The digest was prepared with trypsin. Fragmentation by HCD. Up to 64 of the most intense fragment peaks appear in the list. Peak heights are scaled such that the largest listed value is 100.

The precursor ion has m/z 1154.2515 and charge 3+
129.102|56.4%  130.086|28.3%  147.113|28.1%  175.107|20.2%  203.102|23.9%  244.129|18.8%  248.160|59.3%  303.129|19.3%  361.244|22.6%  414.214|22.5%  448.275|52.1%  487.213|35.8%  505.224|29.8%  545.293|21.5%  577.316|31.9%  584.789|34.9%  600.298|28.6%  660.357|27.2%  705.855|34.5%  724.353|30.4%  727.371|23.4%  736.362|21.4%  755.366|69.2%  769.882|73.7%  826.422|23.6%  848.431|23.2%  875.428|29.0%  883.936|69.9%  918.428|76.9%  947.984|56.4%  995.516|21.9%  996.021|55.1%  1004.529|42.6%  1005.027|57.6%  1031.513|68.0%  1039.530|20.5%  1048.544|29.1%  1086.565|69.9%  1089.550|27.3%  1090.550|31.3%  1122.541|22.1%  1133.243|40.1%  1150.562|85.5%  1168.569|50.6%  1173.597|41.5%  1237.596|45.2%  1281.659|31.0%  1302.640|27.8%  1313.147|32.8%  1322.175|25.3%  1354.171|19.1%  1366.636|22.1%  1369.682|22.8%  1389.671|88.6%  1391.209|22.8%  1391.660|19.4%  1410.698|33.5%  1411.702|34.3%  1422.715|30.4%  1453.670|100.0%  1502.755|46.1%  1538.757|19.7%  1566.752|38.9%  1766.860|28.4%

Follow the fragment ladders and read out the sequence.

The neutral mass is 3459.733 Da for the 3+ precursor at m/z 1154.2515.

We read the y series from the C-terminus, starting from water plus a proton (19.018):
y1 147.113: +128.095 = K
y2 248.160: +101.047 = T
y3 361.244: +113.084 = L/I
y4 448.275: +87.031 = S
y5 577.316: +129.041 = E
y6 724.353: +147.037 = M(+15.99)
y? 1150.562: +426.209 = an unassigned stretch
y? 1237.596: +87.034 = S
y? 1366.636: +129.040 = E
y? 1453.670: +87.034 = S
y? 1566.752: +113.082 = L/I
From the end of the y ladder to the whole peptide (MH+): 1893.99 = an unassigned stretch

b series, reading in from the N-terminus, initial value a proton (1.007):
b2 203.102: +202.095 = tentatively A + M, or T + T, order unknown
b? 505.224: +302.122 = an unassigned stretch
b? 755.366: +250.142 = tentatively H + L/I, order unknown
b? 918.428: +163.062 = Y
b? 1031.513: +113.085 = L/I
b? 1168.569: +137.056 = H
b? 1281.659: +113.090 = L/I
b? 1410.698: +129.039 = E
b? 1538.757: +128.059 = Q
b? 1766.860: +228.103 = tentatively D + L/I, or E + V, or M + P, or N + N, order unknown

From b 1766.860, y 1566.752 and the neutral mass: 128.14 = K

These singly charged ions give only part of the sequence: <gap 202.095><gap 302.122><gap 250.142>YLHLEQ<gap 228.103>KLSES<gap 426.209>M(ox)ESLTK. L is written for L/I.

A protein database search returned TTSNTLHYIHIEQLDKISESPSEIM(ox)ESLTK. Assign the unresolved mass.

202.095: TT, 202.095 by calculation
302.122: SNT, 302.123 by calculation
250.142: LH, 250.143 by calculation
228.103: LD, 228.111 by calculation
426.209: PSEI, 426.211 by calculation
The whole peptide comes to 3459.708 Da, against 3459.733 measured.

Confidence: 99%
Peaks accounted for:
y1	147.113
y2	248.160
y3	361.244
y4	448.275
y5	577.316
y6	724.353
y10	1150.562
y11	1237.596
y12	1366.636
y13	1453.670
y14	1566.752
b2	203.102
b5	505.224
b7	755.366
b8	918.428
b9	1031.513
b10	1168.569
b10++	584.789
b11	1281.659
b12	1410.698
b12++	705.855
b13	1538.757
b13++	769.882
b14++	826.422
b15	1766.860
b15++	883.936
b16++	947.984
b17++	1004.529
y1-H2O	129.102
y1-NH3	130.086
y6-CH4SO	660.357
y10-CH4SO	1086.565
y11-CH4SO	1173.597
y12-CH4SO	1302.640
y13-CH4SO	1389.671
y14-CH4SO	1502.755
b5-H2O	487.213
b6-H2O	600.298
b15-NH3++	875.428
b17-H2O++	995.516
b17-NH3++	996.021
b18-NH3++	1039.530
a2	175.107
a7	727.371
internal DK	244.129
internal TSN	303.129
internal LHY	414.214
b17++ iso1	1005.027
b12 iso1	1411.702